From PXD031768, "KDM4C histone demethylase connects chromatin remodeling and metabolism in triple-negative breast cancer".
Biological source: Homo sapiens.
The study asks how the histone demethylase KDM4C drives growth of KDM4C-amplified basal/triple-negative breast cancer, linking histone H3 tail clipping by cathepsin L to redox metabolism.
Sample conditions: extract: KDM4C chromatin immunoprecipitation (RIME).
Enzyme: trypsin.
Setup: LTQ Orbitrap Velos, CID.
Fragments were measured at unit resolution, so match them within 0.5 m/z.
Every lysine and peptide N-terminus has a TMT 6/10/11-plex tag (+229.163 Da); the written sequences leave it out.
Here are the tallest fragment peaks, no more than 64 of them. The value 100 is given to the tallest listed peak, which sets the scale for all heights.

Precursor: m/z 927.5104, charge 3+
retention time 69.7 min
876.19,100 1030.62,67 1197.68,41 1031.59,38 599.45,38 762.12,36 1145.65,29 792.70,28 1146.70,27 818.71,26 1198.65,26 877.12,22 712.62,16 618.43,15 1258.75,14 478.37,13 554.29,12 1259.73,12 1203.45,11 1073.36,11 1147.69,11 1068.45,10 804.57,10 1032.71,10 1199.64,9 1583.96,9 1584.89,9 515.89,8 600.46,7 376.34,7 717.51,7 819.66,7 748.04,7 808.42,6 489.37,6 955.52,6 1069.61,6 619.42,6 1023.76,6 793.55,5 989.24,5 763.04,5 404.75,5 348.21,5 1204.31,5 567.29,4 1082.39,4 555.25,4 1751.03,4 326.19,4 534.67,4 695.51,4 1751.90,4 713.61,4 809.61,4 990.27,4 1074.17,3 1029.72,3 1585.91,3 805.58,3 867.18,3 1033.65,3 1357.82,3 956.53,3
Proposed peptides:
1. EAHQLFLEPEVLDPESVELK - confident
Mods: only the fixed ones
Elemental formula: C121[13C]8H204N26[15N]2O39
Intensity explained: 77%
Bond coverage: 14 of 19
Protein: Flap endonuclease 1 (FEN1, P39748)
Protein positions: 278-297
Taxon: Homo sapiens
Labelled peaks:
b4(2+)	348.21
y1	376.34
b5(2+)	404.75
b6(2+)	478.37
y2	489.37
y7(2+)	515.89
b3	567.29
b8(2+)	599.45
y3	618.43
y3 M+1	619.42
b4	695.51
b10(2+)	712.62
y4	717.51
b11(2+)	762.12
y12(2+)	792.70
y5	804.57
y5 M+1	805.58
b5	808.42
b12(2+)	818.71
b13(2+)	876.19
b6	955.52
b6 M+1	956.53
b15(2+)	989.24
y7	1030.62
y7 M+1	1031.59
b17-H2O(2+)	1073.36
y8	1145.65
b8	1197.68
b8 M+1	1198.65
b19(2+) or y19-NH3(2+)	1203.45
y9	1258.75
y9 M+1	1259.73
y10	1357.82
y12	1583.96
y12 M+1	1584.89
b13	1751.03
b13 M+1	1751.90